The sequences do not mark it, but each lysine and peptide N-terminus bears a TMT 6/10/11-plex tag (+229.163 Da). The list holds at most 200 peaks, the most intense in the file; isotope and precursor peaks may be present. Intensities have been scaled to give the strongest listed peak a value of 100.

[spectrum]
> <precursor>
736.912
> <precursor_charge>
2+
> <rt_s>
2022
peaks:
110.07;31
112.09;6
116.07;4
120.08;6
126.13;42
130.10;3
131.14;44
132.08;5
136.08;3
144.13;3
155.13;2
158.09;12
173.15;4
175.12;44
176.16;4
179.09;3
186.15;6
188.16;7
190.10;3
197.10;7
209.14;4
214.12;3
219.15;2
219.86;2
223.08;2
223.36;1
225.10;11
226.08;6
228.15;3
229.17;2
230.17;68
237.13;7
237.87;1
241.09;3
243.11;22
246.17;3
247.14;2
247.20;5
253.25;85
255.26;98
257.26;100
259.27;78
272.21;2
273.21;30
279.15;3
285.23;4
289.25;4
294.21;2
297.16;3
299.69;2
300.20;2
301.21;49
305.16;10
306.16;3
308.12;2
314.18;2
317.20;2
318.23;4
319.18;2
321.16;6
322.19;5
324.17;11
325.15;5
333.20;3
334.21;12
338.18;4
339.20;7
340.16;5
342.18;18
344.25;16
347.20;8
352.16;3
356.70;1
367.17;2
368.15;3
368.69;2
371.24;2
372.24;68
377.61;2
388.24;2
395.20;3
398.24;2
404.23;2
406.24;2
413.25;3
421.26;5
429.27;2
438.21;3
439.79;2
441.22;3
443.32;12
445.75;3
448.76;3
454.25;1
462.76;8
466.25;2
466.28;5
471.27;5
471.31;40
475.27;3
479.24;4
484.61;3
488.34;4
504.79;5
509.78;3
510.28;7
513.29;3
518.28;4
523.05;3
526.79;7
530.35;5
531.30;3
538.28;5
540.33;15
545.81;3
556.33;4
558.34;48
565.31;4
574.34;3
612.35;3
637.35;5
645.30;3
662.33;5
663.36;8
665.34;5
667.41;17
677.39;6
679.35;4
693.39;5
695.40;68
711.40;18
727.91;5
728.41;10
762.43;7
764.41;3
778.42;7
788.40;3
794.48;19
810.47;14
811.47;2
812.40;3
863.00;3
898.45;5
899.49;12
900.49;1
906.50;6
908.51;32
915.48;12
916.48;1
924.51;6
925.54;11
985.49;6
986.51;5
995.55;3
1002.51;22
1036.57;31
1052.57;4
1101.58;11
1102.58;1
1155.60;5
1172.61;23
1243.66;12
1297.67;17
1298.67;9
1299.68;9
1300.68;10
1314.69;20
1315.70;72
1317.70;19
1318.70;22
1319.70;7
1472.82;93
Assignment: AAVSH(+15.99)VNQVFR
How sure: likely
Also possible: none
What each peak is:
* 175.12 = y1 +R
* 322.19 = y2 +F
* 421.26 = y3 +V
* 663.36 = y5 +NQ
* 762.43 = y6 +V
* 915.48 = y7 +H(+15.99)
* 1002.51 = y8 +S
* 1101.58 = y9 +V
* 1172.61 = y10 +A
* 301.21 = b1 +A
* 372.24 = b2 +A
* 471.31 = b3 +V
* 558.34 = b4 +S
* 711.40 = b5 +H(+15.99)
* 810.47 = b6 +V
* 924.51 = b7 +N
* 462.76 = b7 2+
* 1052.57 = b8 +Q
* 526.79 = b8 2+
* 158.09 = y1-NH3
* 305.16 = y2-NH3
* 404.23 = y3-NH3
* 531.30 = y4-H2O
* 898.45 = y7-NH3
* 985.49 = y8-NH3
* 540.33 = b4-H2O
* 693.39 = b5-H2O
* 347.20 = b5-H2O 2+
* 906.50 = b7-H2O
* 273.21 = a1
* 344.25 = a2
* 443.32 = a3
* 530.35 = a4
* 727.91 = precursor-H2O 2+
* 728.41 = precursor-NH3 2+
* 1472.82 = precursor
* 340.16 = VSH(+15.99) internal
* 342.18 = VNQ internal
* 367.17 = H(+15.99)VN internal
* 110.07 = H immonium
* 112.09 = R-NH3 immonium
* 120.08 = F immonium
* 230.17 = cleaved tag
* 126.13 = reporter
* 131.14 = reporter
* 811.47 = b6 iso1
* 916.48 = y7 iso1
* 1102.58 = y9 iso1

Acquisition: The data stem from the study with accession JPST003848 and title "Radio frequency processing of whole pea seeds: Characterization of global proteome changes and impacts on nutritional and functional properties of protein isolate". The sample was obtained from Lathyrus oleraceus subsp. oleraceus. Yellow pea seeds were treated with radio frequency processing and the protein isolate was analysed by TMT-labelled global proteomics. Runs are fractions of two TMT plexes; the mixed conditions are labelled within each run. Experimental condition: material: seed protein isolate. Cleaved with trypsin. MS/MS acquired on Q Exactive.